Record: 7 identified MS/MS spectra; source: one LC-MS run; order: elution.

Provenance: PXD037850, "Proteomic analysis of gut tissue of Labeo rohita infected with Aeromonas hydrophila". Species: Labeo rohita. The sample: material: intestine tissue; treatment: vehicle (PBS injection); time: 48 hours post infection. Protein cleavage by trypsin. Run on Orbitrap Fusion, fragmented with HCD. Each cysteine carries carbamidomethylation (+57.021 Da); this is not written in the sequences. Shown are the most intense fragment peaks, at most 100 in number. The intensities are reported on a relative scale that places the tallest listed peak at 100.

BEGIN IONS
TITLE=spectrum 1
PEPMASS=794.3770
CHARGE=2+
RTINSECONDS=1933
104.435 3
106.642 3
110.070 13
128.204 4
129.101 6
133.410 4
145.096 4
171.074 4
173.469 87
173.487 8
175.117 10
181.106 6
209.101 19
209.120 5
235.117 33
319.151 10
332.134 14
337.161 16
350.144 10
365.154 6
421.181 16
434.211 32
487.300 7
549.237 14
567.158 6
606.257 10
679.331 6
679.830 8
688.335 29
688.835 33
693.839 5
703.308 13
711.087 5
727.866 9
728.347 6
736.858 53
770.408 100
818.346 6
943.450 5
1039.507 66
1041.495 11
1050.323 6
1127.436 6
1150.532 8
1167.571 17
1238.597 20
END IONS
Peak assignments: {"175.12": "y1", "487.30": "y4", "770.41": "y7", "1039.51": "y10", "1167.57": "y11", "1238.60": "y12", "688.34": "y13^2", "736.86": "y14^2", "350.14": "b3", "421.18": "b4", "549.24": "b5", "703.31": "b7", "818.35": "b8", "434.21": "y8-18^2", "1150.53": "y11-17", "679.33": "y13-18^2", "679.83": "y13-17^2", "728.35": "y14-17^2", "332.13": "b3-18", "606.26": "b12-18^2", "181.11": "internal HA-28", "209.10": "internal HA", "235.12": "internal PH", "337.16": "internal HAQ", "110.07": "H immonium", "688.84": "y13^2+i"}
Ranking: {"DPHAQPGDPGEQAIR": "high"}
Mods: none
Calculated mass: 1586.7437 Da
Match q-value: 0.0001
Observed mass: 1586.739 Da

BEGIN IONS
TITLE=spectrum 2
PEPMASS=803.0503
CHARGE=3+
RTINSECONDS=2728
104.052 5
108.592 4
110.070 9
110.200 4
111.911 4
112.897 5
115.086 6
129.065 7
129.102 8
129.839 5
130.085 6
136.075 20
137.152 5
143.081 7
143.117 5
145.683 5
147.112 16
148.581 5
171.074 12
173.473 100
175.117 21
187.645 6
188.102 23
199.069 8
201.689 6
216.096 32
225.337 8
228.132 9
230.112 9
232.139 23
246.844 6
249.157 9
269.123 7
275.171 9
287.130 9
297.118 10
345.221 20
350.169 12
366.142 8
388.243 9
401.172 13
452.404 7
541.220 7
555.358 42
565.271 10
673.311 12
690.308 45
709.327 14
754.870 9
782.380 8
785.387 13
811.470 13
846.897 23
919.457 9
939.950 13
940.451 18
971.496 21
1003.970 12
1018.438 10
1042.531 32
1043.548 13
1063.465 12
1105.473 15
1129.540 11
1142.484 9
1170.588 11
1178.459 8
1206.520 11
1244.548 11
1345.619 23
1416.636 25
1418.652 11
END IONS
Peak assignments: {"147.11": "y1", "275.17": "y2", "1042.53": "y9", "1129.54": "y10", "565.27": "y10^2", "1244.55": "y11", "1345.62": "y12", "673.31": "y12^2", "1416.64": "y13", "846.90": "y15^2", "939.95": "y17^2", "1003.97": "y18^2", "216.10": "b2", "401.17": "b4", "129.10": "y1-18", "130.09": "y1-17", "199.07": "b2-17", "188.10": "a2", "269.12": "internal TNA-18", "287.13": "internal TNA", "350.17": "internal SVY", "110.07": "H immonium", "136.08": "Y immonium", "940.45": "y17^2+i"}
Ranking: {"NTNAQSVYIATDSESHTAEIQK": "fairly high"}
Mods: none
Calculated mass: 2406.1299 Da
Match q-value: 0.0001
Observed mass: 2406.129 Da
Likely interfering peptide: GSMCQACQQPILGR/2 at m/z 803.37, with y1 175.12, y2 232.14, y3 345.22, y5 555.36, y7 811.47, y8 971.50

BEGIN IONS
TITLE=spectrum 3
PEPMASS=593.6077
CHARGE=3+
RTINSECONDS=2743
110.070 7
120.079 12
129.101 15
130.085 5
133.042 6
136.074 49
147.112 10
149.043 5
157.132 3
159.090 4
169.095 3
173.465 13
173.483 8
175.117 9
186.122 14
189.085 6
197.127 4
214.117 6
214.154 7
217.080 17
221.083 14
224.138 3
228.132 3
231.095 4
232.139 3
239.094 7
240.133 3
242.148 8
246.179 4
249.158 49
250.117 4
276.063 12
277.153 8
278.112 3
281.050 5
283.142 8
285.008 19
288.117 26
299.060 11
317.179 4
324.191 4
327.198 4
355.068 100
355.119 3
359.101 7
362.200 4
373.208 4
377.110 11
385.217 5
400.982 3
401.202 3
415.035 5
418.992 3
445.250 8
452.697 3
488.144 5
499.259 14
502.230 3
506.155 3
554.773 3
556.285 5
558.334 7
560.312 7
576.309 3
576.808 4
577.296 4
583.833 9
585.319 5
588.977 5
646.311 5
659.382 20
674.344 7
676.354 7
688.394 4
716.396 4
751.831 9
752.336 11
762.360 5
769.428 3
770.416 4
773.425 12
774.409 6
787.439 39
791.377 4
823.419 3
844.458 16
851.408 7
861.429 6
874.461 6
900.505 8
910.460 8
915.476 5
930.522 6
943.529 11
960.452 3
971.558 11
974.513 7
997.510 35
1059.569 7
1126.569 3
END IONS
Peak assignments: {"147.11": "y1", "246.18": "y2", "997.51": "y9", "499.26": "y9^2", "751.83": "y13^2", "277.15": "b2", "129.10": "y1-18", "130.09": "y1-17", "554.77": "y10-18^2", "249.16": "a2", "359.10": "internal CDT-18", "377.11": "internal CDT", "506.16": "internal CDTE", "110.07": "H immonium", "133.04": "C(cam) immonium", "136.07": "Y immonium", "752.34": "y13^2+i"}
Ranking: {"YICDTEPGSHEMLVK": "fairly high"}
Mods: only the fixed ones
Calculated mass: 1777.8015 Da
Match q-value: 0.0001
Observed mass: 1777.801 Da
Likely interfering peptide: QLVAGGVAGAVSR/2 at m/z 592.84, with y1 175.12, b2 242.15, y6 560.31, y7 659.38, y9 773.43, y10 844.46, y11 943.53

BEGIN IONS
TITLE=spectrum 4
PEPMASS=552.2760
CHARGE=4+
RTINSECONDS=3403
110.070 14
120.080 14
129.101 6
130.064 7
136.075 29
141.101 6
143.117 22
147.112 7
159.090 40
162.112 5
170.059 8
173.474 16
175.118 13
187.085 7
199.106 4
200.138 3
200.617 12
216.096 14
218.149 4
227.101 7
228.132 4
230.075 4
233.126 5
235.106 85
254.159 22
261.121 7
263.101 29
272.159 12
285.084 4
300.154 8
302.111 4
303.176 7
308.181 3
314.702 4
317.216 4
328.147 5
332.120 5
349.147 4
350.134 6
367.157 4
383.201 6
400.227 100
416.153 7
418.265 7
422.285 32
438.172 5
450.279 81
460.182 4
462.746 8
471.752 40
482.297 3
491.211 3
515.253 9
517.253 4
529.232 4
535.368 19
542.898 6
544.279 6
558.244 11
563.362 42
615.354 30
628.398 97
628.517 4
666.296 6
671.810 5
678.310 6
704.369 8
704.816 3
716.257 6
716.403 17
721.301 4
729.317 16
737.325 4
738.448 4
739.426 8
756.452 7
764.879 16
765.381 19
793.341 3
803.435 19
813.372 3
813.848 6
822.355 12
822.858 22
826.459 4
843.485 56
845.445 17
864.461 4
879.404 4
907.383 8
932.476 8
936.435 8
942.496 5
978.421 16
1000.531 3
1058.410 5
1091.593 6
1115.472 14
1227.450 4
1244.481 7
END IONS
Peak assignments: {"175.12": "y1", "303.18": "y2", "400.23": "y3", "200.62": "y3^2", "515.25": "y4", "678.31": "y5", "793.34": "y6", "907.38": "y7", "978.42": "y8", "1115.47": "y9", "558.24": "y9^2", "671.81": "y11^2", "729.32": "y12^2", "822.36": "y13^2", "254.16": "b2", "450.28": "b4", "563.36": "b5", "864.46": "b7", "1091.59": "b9", "764.88": "b13^2", "383.20": "y3-17", "813.85": "y13-17^2", "422.29": "a4", "535.37": "a5", "416.15": "internal WDN", "438.17": "internal HAND", "529.23": "internal IWDN", "110.07": "H immonium", "136.08": "Y immonium", "159.09": "W immonium", "765.38": "b13^2+i", "822.86": "y13^2+i"}
Ranking: {"RPPVIWDNIHANDYDPQR": "high"}
Mods: none
Calculated mass: 2205.0715 Da
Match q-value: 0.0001
Observed mass: 2205.075 Da

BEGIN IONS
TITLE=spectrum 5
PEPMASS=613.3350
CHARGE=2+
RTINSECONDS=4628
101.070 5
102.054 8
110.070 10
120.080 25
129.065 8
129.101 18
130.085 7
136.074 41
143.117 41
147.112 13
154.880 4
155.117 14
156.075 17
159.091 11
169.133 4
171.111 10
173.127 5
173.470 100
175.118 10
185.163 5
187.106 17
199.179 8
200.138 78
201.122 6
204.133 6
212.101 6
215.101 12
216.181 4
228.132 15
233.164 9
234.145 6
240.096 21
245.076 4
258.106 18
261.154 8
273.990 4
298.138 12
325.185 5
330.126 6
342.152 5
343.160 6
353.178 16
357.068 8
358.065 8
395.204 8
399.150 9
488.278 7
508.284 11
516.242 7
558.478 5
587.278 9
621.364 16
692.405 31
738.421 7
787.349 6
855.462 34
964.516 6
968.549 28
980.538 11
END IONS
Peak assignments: {"175.12": "y1", "395.20": "y3", "508.28": "y4", "621.36": "y5", "692.41": "y6", "855.46": "y7", "968.55": "y8", "258.11": "b2", "240.10": "b2-18", "353.18": "b3-18", "516.24": "b4-18", "587.28": "b5-18", "102.05": "a1", "101.07": "Q immonium", "136.07": "Y immonium"}
Ranking: {"EQLYALLYGR": "high"}
Mods: none
Calculated mass: 1224.6503 Da
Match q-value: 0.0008
Observed mass: 1224.655 Da

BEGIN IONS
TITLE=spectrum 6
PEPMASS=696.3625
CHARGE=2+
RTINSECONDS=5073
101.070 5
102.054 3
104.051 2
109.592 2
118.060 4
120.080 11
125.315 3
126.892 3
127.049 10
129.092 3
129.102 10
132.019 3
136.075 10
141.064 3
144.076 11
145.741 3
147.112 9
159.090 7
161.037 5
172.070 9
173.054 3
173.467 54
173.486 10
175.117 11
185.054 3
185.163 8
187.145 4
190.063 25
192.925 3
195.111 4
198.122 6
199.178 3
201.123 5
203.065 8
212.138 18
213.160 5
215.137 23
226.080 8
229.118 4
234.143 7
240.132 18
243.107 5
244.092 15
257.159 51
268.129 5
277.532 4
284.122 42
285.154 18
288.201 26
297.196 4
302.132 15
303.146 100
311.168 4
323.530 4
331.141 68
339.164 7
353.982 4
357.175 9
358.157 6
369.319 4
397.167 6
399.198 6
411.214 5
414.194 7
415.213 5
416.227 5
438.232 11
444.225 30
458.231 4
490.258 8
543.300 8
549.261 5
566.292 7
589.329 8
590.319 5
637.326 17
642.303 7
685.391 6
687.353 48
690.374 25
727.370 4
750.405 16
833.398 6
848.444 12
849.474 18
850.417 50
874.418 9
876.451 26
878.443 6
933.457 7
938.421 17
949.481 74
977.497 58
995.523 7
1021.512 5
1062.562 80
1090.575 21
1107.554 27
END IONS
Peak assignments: {"175.12": "y1", "288.20": "y2", "490.26": "y4", "589.33": "y5", "690.37": "y6", "876.45": "y7", "977.50": "y8", "1090.58": "y9", "203.07": "b2", "302.13": "b3", "415.21": "b4", "185.05": "b2-18", "284.12": "b3-18", "687.35": "p-18^2", "159.09": "W immonium"}
Ranking: {"DSVITWTVSDLR": "high"}
Mods: none
Calculated mass: 1390.7092 Da
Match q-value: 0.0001
Observed mass: 1390.710 Da

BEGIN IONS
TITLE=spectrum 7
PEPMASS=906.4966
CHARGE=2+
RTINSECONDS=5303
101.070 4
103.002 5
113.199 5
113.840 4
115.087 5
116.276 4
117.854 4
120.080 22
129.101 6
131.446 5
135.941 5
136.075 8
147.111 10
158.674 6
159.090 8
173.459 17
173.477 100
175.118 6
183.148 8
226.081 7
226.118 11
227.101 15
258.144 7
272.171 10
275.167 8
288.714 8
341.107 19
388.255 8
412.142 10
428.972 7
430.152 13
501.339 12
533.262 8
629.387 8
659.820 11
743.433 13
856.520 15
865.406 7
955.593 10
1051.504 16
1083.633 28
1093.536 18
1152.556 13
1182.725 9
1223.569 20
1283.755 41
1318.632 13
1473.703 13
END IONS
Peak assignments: {"147.11": "y1", "275.17": "y2", "388.26": "y3", "501.34": "y4", "629.39": "y5", "743.43": "y6", "856.52": "y7", "955.59": "y8", "1083.63": "y9", "1182.73": "y10", "1283.76": "y11", "430.15": "b4", "129.10": "y1-18", "258.14": "y2-17", "226.08": "b2-18", "341.11": "b3-18", "412.14": "b4-18", "101.07": "Q immonium"}
Ranking: {"ENDAVTVQVLNQLIQK": "high"}
Mods: none
Calculated mass: 1810.9789 Da
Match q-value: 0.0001
Observed mass: 1810.979 Da